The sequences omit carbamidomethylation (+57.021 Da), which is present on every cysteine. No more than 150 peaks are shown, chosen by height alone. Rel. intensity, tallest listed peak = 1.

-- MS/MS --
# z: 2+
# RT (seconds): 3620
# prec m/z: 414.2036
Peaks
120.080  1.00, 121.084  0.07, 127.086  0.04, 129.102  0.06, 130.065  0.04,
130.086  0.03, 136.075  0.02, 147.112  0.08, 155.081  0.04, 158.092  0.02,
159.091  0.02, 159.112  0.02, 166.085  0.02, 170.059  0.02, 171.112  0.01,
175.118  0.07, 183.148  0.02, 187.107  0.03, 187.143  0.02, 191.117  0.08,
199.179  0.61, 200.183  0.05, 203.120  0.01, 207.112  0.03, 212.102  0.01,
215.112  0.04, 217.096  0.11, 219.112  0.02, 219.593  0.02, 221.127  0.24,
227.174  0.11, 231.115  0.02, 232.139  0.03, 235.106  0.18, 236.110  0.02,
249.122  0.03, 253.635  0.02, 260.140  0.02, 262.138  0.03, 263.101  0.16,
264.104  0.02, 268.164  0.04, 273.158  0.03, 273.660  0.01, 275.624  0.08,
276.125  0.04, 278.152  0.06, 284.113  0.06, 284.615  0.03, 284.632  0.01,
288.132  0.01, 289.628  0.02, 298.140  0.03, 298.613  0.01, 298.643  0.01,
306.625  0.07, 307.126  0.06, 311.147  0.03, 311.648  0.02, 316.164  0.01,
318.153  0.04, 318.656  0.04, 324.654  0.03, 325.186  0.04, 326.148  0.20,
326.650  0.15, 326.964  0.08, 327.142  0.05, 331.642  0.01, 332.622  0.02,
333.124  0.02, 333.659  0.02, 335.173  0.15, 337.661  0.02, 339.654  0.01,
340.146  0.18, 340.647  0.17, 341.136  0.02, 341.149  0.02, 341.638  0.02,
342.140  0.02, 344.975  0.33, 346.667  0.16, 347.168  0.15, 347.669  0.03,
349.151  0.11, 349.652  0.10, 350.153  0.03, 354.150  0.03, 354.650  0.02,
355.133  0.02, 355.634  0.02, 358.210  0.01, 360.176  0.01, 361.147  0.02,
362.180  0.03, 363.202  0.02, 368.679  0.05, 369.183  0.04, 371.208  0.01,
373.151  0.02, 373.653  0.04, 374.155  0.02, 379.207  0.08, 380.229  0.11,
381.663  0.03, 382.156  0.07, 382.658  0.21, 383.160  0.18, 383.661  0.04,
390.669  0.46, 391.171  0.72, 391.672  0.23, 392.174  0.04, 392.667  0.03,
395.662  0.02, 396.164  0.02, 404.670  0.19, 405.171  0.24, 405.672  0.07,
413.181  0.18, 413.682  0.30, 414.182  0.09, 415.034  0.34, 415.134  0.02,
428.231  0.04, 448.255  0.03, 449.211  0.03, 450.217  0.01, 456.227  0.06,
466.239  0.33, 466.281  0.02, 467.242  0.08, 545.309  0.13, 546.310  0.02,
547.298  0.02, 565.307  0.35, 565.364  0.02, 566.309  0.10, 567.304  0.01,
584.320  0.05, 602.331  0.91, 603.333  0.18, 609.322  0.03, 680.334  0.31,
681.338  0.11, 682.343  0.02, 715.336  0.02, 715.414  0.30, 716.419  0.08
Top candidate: FDVSFGR
Confidence: firm, 99%
Modifications: none; Chemical formula: C38H54N10O11; Explained intensity: 23%; Cleavages seen: 6 of 6; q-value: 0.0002; From protein: Myomesin-1 (Myom1, Q62234); Neutral mass: 826.393 Da
Ions assigned: 120.08 immonium F, 565.31 y5+, 466.24 y4+, 680.33 y6+, 235.11 a2+, 263.10 b2+, 681.34 y6+ 13C, 566.31 y5+ 13C, 379.21 y3+, 467.24 y4+ 13C, 175.12 y1+, 121.08 immonium F 13C, 215.11 y2-NH3+, 232.14 y2+, 449.21 y4-NH3+, 362.18 y3-NH3+, 158.09 y1-NH3+, 264.10 b2+ 13C, 236.11 a2+ 13C, 682.34 y6+ 13C2, 547.30 y5-H2O+, 450.22 y4-NH3+ 13C
Probably co-isolated: LLGPLGMK (2+, m/z 414.75): 147.11 y1+, 227.17 b2+, 278.15 y2+, 335.17 y3+, 448.26 y4+, 545.31 y5+, 602.33 y6+, 715.41 y7+

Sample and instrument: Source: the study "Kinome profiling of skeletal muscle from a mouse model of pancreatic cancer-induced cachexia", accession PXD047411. The sample analysed here came from Mus musculus. Peptides were generated by digestion with trypsin. Instrument: Q Exactive HF, HCD.